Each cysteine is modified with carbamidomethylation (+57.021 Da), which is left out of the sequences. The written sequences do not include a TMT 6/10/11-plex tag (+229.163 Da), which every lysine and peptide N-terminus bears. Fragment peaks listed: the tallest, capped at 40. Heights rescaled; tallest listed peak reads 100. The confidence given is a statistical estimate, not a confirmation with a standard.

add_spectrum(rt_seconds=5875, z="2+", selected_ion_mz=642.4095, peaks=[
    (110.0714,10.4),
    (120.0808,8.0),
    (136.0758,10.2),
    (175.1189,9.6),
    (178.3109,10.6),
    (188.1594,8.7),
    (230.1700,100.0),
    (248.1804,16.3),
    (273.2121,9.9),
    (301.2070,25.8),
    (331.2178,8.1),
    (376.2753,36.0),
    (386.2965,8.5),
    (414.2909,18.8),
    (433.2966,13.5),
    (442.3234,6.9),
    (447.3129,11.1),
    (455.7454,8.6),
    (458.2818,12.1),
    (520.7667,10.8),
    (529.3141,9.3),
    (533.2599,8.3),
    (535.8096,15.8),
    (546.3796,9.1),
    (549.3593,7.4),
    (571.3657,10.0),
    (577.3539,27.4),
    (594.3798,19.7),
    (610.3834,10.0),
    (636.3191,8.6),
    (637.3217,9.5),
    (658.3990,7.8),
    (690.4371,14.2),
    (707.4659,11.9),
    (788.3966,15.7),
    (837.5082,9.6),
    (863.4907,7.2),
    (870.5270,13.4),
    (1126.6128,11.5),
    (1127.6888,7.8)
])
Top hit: AIYIFAK
Match probability: 0.99
Close rivals: none found
PTMs: only the fixed ones
Elemental formula: C58[13C]8H104N10[15N]2O13
Theoretical neutral mass: 1282.8055 Da
Cleavages seen: 6 of 6
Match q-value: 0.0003
Source protein: Glutathione S-transferase theta-1 (Gstt1, Q64471)
Location: 16-22
Measured neutral mass: 1282.804 Da
Order not fixed by the main ion series: none
Annotation: imm(F) 120.0808 | imm(Y) 136.0758 | whole tag 230.1700 | a1 273.2121 | b1 301.2070 | y1 376.2753 | a2 386.2965 | b2 414.2909 | y2 447.3129 | a3 549.3593 | b3 577.3539 | y3 594.3798 | b4 690.4371 | y4 707.4659 | b5 837.5082 | y5 870.5270

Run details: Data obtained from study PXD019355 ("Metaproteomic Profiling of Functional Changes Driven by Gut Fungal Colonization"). In terms of species, the sample is from Mus musculus. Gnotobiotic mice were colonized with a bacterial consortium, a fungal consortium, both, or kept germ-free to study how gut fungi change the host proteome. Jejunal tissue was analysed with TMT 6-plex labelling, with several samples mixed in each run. Conditions of this sample: material: jejunal tissue. The peptides result from digestion with trypsin. Fragmentation by HCD; spectra measured on Orbitrap Fusion Lumos.